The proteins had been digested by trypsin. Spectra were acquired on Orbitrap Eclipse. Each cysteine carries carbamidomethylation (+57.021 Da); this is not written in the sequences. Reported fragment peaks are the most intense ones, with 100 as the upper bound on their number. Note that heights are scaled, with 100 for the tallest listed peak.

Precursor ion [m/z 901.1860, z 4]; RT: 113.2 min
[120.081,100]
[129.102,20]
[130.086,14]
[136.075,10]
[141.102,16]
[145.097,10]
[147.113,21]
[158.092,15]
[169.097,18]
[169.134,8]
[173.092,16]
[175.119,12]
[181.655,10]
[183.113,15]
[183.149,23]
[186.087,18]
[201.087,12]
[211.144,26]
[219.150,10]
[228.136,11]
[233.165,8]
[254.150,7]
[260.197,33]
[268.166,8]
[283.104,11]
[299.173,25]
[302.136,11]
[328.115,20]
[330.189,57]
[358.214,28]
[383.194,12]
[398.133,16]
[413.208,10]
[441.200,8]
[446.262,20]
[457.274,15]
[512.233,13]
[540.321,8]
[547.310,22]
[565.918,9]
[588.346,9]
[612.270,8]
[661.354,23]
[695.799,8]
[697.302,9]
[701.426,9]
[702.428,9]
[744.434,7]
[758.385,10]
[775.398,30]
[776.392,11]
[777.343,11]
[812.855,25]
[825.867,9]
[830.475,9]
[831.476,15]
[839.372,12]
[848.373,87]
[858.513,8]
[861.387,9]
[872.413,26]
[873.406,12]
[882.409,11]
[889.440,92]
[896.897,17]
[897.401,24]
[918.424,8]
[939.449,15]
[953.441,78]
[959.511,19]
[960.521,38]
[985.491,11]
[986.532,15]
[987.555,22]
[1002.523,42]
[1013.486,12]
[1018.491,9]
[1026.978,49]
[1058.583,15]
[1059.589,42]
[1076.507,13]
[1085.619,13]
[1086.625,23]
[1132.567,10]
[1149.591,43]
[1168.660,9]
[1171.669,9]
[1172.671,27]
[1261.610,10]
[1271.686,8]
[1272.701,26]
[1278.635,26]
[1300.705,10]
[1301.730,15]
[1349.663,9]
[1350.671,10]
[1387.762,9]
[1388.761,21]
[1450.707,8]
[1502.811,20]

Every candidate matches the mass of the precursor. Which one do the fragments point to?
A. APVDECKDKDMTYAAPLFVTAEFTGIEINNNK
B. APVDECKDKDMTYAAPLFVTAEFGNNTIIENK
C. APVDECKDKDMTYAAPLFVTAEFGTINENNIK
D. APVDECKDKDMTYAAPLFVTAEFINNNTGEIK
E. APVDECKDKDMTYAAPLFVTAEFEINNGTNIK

The answer is D. Matches among the b and y ions: 20 for A, 20 for B, 21 for C, 24 for D and 21 for E.

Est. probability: 0.99
Identified fragments:
mz,ion
147.113,y1
260.197,y2
446.262,y4
547.310,y5
661.354,y6
775.398,y7
889.440,y8
1002.523,y9
1149.591,y10
1278.635,y11
1349.663,y12
169.097,b2
268.166,b3
383.194,b4
512.233,b5
695.799,b12^2+
777.343,b13^2+
812.855,b14^2+
848.373,b15^2+
565.918,b15^3+
896.897,b16^2+
953.441,b17^2+
1026.978,b18^2+
1076.507,b19^2+
129.102,y1-18
130.086,y1-17
872.413,y8-17
985.491,y9-17
1132.567,y10-17
1261.610,y11-17
839.372,b15-18^2+
141.102,a2
145.097,internal TA-28
173.092,internal TA
183.149,internal PL-28
201.087,internal AE
211.144,internal PL
228.136,internal IN
302.136,internal TAE
358.214,internal PLF
441.200,internal PVDE
120.081,imm F
136.075,imm Y
897.401,b16^2+ isotope
1350.671,y12 isotope
Probable second peptide in the scan: NALNSQLVEELTQAIR/2 at m/z 899.99, with y1 175.119, b2 186.087, b3 299.173, y5 588.346, y7 830.475, y8 959.511, y9 1058.583, y10 1171.669